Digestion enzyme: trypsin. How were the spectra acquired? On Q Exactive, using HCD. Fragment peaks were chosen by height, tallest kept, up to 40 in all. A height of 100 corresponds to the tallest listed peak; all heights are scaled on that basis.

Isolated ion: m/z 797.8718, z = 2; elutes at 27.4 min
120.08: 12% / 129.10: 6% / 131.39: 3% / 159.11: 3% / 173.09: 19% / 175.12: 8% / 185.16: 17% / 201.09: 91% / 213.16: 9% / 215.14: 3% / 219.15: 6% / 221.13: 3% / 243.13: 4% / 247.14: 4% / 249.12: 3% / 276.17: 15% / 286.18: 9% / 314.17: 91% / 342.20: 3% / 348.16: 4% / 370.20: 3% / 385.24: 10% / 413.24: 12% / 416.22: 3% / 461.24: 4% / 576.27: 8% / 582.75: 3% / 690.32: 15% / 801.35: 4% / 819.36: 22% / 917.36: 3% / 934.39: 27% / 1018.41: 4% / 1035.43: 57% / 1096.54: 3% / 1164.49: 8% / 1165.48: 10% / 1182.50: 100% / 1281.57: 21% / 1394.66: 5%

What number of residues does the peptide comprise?
The peptide has 14 residues.

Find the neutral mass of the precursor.
1593.729 Da, from (m/z − 1.00728) × 2.

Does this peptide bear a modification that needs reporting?
Nope.

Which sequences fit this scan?
AELVFTDENGNETR - confident

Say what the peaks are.
y1 +R at 175.12, y2 +T at 276.17, y5 +GNE at 576.27, y6 +N at 690.32, y7 +E at 819.36, y8 +D at 934.39, y9 +T at 1035.43, y10 +F at 1182.50, y11 +V at 1281.57, y12 +L at 1394.66, b2 +AE at 201.09, b3 +L at 314.17, b4 +V at 413.24, y7-H2O at 801.35, y8-NH3 at 917.36, y9-NH3 at 1018.41, y10-H2O at 1164.49, y10-NH3 at 1165.48, y10-H2O^2 at 582.75, a2 at 173.09, a3 at 286.18, a4 at 385.24, int LV-CO at 185.16, int LV at 213.16, int EL-CO at 215.14, int VF-CO at 219.15, int FT-CO at 221.13, int EL at 243.13, int VF at 247.14, int FT at 249.12, int ELV at 342.20, F immonium at 120.08